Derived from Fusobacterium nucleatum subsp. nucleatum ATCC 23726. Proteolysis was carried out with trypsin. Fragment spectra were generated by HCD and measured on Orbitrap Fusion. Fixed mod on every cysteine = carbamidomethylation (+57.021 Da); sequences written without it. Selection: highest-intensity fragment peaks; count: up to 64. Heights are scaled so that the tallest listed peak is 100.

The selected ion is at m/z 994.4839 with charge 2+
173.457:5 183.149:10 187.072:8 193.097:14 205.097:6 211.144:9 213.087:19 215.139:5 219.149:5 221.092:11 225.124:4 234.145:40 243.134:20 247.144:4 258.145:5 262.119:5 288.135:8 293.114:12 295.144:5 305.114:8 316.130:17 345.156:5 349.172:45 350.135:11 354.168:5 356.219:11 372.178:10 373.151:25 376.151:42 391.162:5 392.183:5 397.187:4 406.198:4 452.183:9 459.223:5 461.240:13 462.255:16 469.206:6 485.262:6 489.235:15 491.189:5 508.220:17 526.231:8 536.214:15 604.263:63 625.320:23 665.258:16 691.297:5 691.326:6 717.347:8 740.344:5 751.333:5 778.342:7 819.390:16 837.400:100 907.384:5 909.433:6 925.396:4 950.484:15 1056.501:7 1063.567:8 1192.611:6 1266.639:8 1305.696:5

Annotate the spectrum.
y2 +SK 234.145; y3 +N[Deamidated] 349.172; y4 +L 462.255; y5 +Y 625.320; y6 +D 740.344; y7 +P 837.400; y8 +I 950.484; y9 +L 1063.567; y10 +E 1192.611; y11 +L 1305.696; b2 +EG 187.072; b4 +FG 391.162; b8 925.396; y7-H2O 819.390; b3-H2O 316.130; b4-H2O 373.151; b5-H2O 536.214; b6-H2O 665.258; b7-H2O 778.342; b8-H2O 907.384; internal IP-CO 183.149; internal GY-CO 193.097; internal GF 205.097; internal IP 211.144; internal PD 213.087; internal EL-CO 215.139; internal GY 221.092; internal EL-H2O 225.124; internal EL 243.134; internal GFG 262.119; internal YE 293.114; internal GYE 350.135; internal ELE-H2O 354.168; internal LEL 356.219; internal ELE 372.178; internal PDY 376.151; internal DYL 392.183; internal YEL 406.198; internal ELEL 485.262; internal IPDY 489.235; internal PDYLN[Deamidated] 604.263; internal PDYLN[Deamidated]S 691.297

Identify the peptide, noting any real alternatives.
1. EGFGYELELIPDYLN[Deamidated]SK (prob. 99%)

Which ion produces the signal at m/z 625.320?
Peak m/z 625.320 -> y5: the last 5 residues (YLNSK), charge 1+.